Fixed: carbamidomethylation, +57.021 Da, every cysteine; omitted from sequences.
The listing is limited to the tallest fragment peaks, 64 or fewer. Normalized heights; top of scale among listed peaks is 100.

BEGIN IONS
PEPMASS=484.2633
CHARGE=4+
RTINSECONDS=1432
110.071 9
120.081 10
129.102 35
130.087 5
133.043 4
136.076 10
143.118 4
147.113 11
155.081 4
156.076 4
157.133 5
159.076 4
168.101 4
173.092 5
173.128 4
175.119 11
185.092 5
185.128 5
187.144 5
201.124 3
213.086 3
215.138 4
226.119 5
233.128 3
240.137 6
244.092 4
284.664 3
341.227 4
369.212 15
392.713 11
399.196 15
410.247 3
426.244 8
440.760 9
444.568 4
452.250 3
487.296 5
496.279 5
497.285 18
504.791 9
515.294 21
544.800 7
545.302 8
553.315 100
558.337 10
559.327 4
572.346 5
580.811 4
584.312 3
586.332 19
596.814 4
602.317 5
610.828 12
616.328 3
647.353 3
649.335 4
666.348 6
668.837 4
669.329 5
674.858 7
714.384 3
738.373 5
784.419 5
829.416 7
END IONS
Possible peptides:
#1 RALSSAQDPQNALRPPGR: 0.99
Mods: none
Theoretical neutral mass: 1933.0242 Da
Matched intensity: 63%
Observed mass: 1933.024 Da
Peaks accounted for: 175.119 -> y1, 426.244 -> y4, 440.760 -> y8(2+), 504.791 -> y9(2+), 553.315 -> y10(2+), 369.212 -> y10(3+), 610.828 -> y11(2+), 674.858 -> y12(2+), 341.227 -> b3, 515.294 -> b5, 586.332 -> b6, 714.384 -> b7, 829.416 -> b8, 496.279 -> y9-NH3(2+), 544.800 -> y10-NH3(2+), 602.317 -> y11-NH3(2+), 666.348 -> y12-NH3(2+), 410.247 -> b4-H2O, 497.285 -> b5-H2O, 284.664 -> b6-H2O(2+), 487.296 -> a5, 558.337 -> a6, 155.081 -> internal-PG, 157.133 -> internal-AL-CO, 159.076 -> internal-SA, 173.128 -> internal-LS-CO, 185.092 -> internal-DP-CO, 185.128 -> internal-AL, 201.124 -> internal-LS, 213.086 -> internal-DP, 226.119 -> internal-PQ, 244.092 -> internal-QD, 545.302 -> y10-NH3(2+) 13C

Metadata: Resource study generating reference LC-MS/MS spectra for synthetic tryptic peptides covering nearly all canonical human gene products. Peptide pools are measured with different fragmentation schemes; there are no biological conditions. Sample conditions: run type: standard. Ions fragmented via HCD. The sample consists of synthetic peptides.